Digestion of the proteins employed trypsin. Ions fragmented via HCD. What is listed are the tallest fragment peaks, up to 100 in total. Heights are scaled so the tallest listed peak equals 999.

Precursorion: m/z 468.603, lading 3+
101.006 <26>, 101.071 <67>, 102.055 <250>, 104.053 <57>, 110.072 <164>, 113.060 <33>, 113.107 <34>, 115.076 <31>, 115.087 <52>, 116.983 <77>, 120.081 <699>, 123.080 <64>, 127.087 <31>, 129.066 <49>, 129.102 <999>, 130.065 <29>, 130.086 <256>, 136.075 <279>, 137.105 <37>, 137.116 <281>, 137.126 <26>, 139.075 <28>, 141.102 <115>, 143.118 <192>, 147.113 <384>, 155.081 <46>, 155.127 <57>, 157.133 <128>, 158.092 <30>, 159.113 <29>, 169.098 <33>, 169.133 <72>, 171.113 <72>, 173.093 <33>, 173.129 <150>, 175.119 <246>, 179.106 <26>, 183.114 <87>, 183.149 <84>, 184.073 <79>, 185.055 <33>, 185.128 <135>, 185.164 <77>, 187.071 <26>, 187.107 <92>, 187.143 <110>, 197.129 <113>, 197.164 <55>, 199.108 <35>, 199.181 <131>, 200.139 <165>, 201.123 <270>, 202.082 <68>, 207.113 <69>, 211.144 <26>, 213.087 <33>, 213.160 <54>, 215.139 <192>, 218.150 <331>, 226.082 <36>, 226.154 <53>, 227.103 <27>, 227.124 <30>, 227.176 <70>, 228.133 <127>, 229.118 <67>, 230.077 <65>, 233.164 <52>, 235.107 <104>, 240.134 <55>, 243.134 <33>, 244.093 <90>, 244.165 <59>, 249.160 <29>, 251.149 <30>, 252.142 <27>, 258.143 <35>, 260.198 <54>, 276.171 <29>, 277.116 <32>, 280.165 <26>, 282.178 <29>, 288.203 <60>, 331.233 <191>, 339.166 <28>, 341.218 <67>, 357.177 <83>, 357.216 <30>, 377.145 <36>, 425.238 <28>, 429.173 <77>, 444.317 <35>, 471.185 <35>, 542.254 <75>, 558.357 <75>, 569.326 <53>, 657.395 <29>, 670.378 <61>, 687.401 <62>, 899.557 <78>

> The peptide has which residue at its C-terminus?
It is lysine (K).

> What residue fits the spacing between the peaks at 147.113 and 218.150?
The match is alanine (A): gap 71.037, residue mass 71.037.

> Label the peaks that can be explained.
147.11 y1, 218.15 y2, 331.23 y3, 444.32 y4, 558.36 y5, 687.40 y6, 899.56 y8, 230.08 b2, 377.15 b3, 129.10 y1-H2O, 130.09 y1-NH3, 200.14 y2-H2O, 201.12 y2-NH3, 670.38 y6-NH3, 202.08 a2, 339.17 int ENI-H2O, 341.22 int NIL, 357.18 int ENI, 102.06 Imm-E, 120.08 Imm-F

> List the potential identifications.
NDFKLVENILAK
Posterior probability: 0.99
Other candidates: none close

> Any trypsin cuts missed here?
After K4; 1 in total.

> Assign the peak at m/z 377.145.
m/z 377.145 = b3; the first 3 residues (NDF), charge 1+.

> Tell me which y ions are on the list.
y1, y2, y3, y4, y5, y6 and y8.